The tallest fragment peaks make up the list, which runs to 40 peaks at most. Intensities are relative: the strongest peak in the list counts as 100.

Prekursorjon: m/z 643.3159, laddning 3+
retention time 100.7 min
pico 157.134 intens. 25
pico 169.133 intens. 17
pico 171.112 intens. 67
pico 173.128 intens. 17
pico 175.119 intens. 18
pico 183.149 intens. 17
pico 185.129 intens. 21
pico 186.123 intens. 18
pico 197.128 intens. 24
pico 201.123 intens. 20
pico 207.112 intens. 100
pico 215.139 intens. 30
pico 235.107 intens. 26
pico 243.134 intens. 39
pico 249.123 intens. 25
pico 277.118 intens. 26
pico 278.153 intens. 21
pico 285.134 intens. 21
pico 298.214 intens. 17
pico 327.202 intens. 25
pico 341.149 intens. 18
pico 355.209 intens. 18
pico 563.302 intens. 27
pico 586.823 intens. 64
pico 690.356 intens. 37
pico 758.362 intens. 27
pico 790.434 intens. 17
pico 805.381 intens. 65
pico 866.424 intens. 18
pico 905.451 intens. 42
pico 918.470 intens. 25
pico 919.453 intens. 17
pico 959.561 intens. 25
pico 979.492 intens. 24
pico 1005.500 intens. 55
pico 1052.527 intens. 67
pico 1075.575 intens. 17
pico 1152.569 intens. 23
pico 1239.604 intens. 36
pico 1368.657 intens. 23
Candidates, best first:
#1 VAIEFESFSLDSTFHAK | 99%
Modifications: none; Formula: C89H130N20O28; Theoretical neutral mass: 1926.9363 Da; Precursor mass error: -5.4 ppm; Explained intensity: 36%; Bond coverage: 10 of 16; Precursor neutral mass: 1926.926 Da; Residues whose order the peaks leave open: V1-A2, I3-E4, S12-F14, H15-K17
Peak labels: b2 (171.112), y2-NH3 (201.123), y3 (355.209), y6 (690.356), y13^2 (758.362), y7 (805.381), b8-H2O (905.451), y8 (918.470), y9 (1005.500), y10 (1152.569), y11 (1239.604), y12 (1368.657)

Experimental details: Taxonomy: Cricetulus griseus. Sample conditions: strain: CHO-K1 (monoclonal antibody producing); material: cells; medium: SFM-II; treatment: temperature shift to 31 °C. Enzyme: trypsin. Data were collected with HCD fragmentation on Orbitrap Eclipse.